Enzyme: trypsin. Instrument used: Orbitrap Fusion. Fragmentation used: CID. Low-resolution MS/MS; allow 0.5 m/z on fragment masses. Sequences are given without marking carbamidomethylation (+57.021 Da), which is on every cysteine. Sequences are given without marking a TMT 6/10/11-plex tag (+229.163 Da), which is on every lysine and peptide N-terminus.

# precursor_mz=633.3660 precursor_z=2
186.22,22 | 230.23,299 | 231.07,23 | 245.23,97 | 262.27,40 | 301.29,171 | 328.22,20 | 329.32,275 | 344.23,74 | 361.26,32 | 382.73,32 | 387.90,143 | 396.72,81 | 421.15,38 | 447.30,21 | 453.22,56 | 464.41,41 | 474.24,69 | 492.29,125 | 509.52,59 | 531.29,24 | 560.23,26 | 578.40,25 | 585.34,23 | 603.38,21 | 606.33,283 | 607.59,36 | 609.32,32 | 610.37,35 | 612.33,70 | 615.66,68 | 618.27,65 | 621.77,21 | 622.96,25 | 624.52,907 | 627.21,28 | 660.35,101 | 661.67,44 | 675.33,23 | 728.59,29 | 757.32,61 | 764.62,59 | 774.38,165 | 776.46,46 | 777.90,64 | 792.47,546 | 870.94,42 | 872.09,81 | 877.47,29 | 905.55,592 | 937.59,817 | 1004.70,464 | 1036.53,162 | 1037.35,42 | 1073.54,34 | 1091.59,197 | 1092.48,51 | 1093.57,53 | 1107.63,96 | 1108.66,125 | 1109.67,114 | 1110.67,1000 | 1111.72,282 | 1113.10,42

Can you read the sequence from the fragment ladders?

The neutral mass calculated from the precursor m/z 633.3660 and charge 2+ is 1264.717 Da.

y ladder, starting at 19.018 for water plus a proton, read from the C-terminus:
y2 262.27: +243.25 = a gap consistent with D + Q, or E + N, or G + W, or R + S
y3 361.26: +98.99 = V
y5 660.35: +299.09 = a gap consistent with L/I + W
y7 937.59: +277.24 = a gap consistent with N + Y
MH+ exceeds the last y ion by 328.13, corresponding to V with the terminal +229.16

Stepping through the b ions from the N-terminus, beginning from a proton (1.007):
b1 329.32: +328.31 = V with the terminal +229.16
b2 492.29: +162.97 = Y
b3 606.33: +114.04 = N
b4 792.47: +186.14 = W
b5 905.55: +113.08 = L/I
b6 1004.70: +99.15 = V
b7 1091.59: +86.89 = S
Taking water and the last b ion from MH+ leaves 156.12 = R

Matched to VYNWLVSR, 1264.713 Da calc. Telling L from I takes more than these masses.

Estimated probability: 0.99
Peak identities:
y2	262.27
y3	361.26
y5	660.35
y6^2+	387.90
y7	937.59
b1	329.32
b2	492.29
b3	606.33
b4	792.47
b5	905.55
b6	1004.70
b7	1091.59
y2-17	245.23
y3-17	344.23
y6-17	757.32
b7-18	1073.54
a1	301.29
a2	464.41
a3	578.40
y6 or b4-18	774.38
p-18^2+	624.52
b7 M+1	1092.48